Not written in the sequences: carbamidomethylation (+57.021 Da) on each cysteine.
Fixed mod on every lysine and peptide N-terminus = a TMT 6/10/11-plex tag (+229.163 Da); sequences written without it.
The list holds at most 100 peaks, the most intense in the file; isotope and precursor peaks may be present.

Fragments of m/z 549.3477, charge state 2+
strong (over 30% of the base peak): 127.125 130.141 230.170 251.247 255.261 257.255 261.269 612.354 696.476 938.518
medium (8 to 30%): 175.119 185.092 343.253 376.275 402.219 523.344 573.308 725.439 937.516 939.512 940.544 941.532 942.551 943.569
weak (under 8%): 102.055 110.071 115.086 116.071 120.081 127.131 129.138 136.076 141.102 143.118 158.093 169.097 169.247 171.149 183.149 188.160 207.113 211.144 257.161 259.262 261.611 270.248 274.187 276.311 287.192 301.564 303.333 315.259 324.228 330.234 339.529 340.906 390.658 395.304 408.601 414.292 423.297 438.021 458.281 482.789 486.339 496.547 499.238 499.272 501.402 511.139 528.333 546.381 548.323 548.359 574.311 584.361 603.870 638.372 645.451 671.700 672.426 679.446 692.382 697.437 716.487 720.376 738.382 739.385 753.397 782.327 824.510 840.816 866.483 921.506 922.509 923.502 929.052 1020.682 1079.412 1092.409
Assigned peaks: reporter (127.125); reporter (127.131); reporter (129.138); reporter (130.141); y1-NH3 (158.093); y1 (175.119); tag ion (230.170); y2-NH3 (257.161); y2 (274.187); b1 (287.192); PLL internal (324.228); b2 (402.219); PLLV internal (423.297); y4 (486.339); b3 (499.272); a4 (584.361); b4 (612.354); y6-NH3 (679.446); y6 (696.476); b5 (725.439); b6 (824.510)
Proposed peptide: GDPLLVVR
Posterior probability: 99%
Mods: only the fixed ones; Formula: C47[13C]4H89N12[15N]O13; Error: +0.1 ppm; Matched intensity: 36%; Cleavages seen: 7 of 7; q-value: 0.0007; Source protein: Transglutaminase 1 (MGAL_10B077391, A0A8B6DTN3); Location: 294-301

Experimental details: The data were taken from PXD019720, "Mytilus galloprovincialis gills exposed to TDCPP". Sample: Mytilus galloprovincialis. Recorded for this sample: run type: fraction series; material: gills; mixed conditions: control, solvent control (acetone) and TDCPP 10 µg/L at 7 and 28 days; extract: high pH reversed-phase peptide fraction; fraction: fraction 4. The proteins had been digested by trypsin. Mass spectrometer: LTQ Orbitrap Elite.